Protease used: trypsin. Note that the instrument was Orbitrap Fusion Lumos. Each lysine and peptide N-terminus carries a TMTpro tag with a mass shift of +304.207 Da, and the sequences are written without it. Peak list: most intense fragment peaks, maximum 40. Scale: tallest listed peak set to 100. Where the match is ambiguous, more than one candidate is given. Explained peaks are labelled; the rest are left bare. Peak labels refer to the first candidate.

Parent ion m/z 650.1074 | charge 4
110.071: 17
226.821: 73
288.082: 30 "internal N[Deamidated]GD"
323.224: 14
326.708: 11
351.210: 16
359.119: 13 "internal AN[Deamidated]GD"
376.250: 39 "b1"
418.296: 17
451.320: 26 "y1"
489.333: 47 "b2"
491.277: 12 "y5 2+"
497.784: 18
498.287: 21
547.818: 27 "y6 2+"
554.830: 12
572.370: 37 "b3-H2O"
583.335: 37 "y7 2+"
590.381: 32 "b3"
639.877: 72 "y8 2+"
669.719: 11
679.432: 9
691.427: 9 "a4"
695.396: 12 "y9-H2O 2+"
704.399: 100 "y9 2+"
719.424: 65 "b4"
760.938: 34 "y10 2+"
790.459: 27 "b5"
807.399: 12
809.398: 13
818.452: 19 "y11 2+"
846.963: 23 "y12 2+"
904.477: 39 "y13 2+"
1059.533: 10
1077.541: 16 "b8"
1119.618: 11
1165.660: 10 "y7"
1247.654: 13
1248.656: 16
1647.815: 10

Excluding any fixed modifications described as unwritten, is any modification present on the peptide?
The answer is yes: deamidation on N6.

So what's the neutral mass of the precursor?
The neutral mass is 2596.400 Da, from (m/z − 1.00728) × 4.

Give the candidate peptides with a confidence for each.
ALTEAN[Deamidated]GDIELAIENMRK - 99%